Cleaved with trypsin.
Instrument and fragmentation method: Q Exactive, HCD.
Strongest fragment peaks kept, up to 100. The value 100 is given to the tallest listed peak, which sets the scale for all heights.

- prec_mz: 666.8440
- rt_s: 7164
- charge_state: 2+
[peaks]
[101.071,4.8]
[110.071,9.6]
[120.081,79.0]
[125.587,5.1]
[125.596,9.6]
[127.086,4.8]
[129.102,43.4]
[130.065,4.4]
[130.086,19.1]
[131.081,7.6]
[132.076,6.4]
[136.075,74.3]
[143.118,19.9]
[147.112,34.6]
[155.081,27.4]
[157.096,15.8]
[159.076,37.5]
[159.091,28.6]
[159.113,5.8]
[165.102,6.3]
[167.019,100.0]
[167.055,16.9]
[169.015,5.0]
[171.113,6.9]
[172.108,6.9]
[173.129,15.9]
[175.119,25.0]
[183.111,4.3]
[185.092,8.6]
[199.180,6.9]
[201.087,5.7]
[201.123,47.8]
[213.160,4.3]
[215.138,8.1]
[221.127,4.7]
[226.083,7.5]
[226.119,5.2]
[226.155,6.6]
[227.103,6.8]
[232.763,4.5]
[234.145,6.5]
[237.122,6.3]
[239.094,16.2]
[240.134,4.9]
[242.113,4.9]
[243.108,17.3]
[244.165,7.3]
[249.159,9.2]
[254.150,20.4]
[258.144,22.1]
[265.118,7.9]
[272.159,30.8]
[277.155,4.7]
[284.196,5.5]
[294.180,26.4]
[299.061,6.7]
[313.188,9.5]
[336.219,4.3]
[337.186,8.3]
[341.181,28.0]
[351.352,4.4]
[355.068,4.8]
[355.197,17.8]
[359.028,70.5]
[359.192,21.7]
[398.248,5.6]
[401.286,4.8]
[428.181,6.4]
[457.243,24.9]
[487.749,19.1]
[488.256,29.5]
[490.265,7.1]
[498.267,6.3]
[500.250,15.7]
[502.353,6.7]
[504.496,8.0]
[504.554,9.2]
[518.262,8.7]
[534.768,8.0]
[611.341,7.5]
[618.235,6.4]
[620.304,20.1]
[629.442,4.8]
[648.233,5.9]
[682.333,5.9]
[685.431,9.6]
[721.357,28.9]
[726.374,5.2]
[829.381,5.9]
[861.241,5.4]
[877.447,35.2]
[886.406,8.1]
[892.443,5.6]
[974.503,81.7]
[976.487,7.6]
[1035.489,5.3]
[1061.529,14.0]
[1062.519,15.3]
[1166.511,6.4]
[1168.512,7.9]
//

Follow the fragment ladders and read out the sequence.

A neutral mass of 1331.673 Da follows from the precursor at m/z 666.8440 with charge 2+.

From a start of water plus a proton (19.018), the y ions read from the C-terminal end:
y1 147.112: +128.094 = K
y2 294.180: +147.068 = F
y3 457.243: +163.063 = Y
y4 620.304: +163.061 = Y
y5 721.357: +101.053 = T
y? 877.447: +156.090 = possibly R, or G + V (order not shown)
y? 974.503: +97.056 = P
y? 1061.529: +87.026 = S
Last y -> MH+ (whole peptide): 271.15 = an unassigned stretch

For the b series, read from the N-terminus and start from a proton (1.007):
b2 159.076: +158.069 = possibly A + S, or G + T (order not shown)
b3 272.159: +113.083 = L/I
b4 359.192: +87.033 = S

What the steps support is [158.069]LSP[156.090]TYYFK; they leave the rest open. L = Leu or Ile.

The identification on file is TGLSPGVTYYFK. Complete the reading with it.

TG weighs 158.069, for the gap of 158.069.
GV weighs 156.090, for the gap of 156.090.
The whole peptide comes to 1331.676 Da, against 1331.673 measured.

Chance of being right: 0.99
Interpreted peaks: 147.112 y1+, 294.180 y2+, 457.243 y3+, 620.304 y4+, 721.357 y5+, 877.447 y7+, 974.503 y8+, 487.749 y8++, 1061.529 y9+, 159.076 b2+, 272.159 b3+, 359.192 b4+, 129.102 y1-H2O+, 130.086 y1-NH3+, 277.155 y2-NH3+, 254.150 b3-H2O+, 341.181 b4-H2O+, 131.081 a2+, 244.165 a3+, 240.134 int GLS-H2O, 242.113 int SPG, 258.144 int GLS, 355.197 int GLSP, 428.181 int TYY, 518.262 int PGVTY, 120.081 imm(F), 136.075 imm(Y)